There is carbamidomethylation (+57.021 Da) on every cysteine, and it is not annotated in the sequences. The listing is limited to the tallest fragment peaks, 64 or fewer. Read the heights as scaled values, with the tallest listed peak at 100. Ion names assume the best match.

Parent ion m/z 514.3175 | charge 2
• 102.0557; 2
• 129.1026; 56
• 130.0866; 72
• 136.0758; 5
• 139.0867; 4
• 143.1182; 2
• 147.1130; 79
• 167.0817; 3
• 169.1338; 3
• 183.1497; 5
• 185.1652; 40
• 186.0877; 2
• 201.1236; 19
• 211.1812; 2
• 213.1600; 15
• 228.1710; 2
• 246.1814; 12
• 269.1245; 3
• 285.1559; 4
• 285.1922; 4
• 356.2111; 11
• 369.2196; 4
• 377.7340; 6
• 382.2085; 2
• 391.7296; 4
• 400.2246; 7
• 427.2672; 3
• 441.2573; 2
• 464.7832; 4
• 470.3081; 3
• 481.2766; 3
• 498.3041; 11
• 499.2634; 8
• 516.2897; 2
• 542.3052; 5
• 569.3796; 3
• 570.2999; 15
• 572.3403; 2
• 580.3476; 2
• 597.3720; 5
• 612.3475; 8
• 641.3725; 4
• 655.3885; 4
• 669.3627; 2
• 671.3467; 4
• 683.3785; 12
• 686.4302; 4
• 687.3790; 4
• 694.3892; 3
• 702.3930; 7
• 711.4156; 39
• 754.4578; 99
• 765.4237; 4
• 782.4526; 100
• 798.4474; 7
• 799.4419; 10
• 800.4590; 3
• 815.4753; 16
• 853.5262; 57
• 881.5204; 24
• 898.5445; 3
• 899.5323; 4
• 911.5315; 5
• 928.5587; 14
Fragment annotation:
y1+	147.1130
y2+	246.1814
y6+	686.4302
y7+	815.4753
y8+	928.5587
y8++	464.7832
b2+	213.1600
b4+	498.3041
b5+	597.3720
b6+	711.4156
b6++	356.2111
b7+	782.4526
b7++	391.7296
b8+	881.5204
y1-H2O+	129.1026
y1-NH3+	130.0866
y2-H2O+	228.1710
y7-NH3+	798.4474
y8-NH3+	911.5315
b4-NH3+	481.2766
b5-NH3+	580.3476
b6-NH3+	694.3892
b7-NH3+	765.4237
a2+	185.1652
a4+	470.3081
a5+	569.3796
a7+	754.4578
a8+	853.5262
int(NA)	186.0877
int(VNA)	285.1559
int(RVNA)	441.2573
int(ERVN)	499.2634
imm. E	102.0557
Call: VLERVNAVK, 0.99
Modified residues: none | Precursor mass error: +1.8 ppm | Matched intensity: 82% | Bonds covered: 8 of 8 | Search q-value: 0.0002 | Species: Mus musculus | Precursor neutral mass: 1026.620 Da | Residues the ladder does not order: none

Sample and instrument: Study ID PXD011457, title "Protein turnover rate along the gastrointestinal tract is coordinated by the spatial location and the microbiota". The sample was prepared from Mus musculus. Experimental condition: treatment: germ-free. Digestion enzyme: trypsin. Fragmentation used: HCD.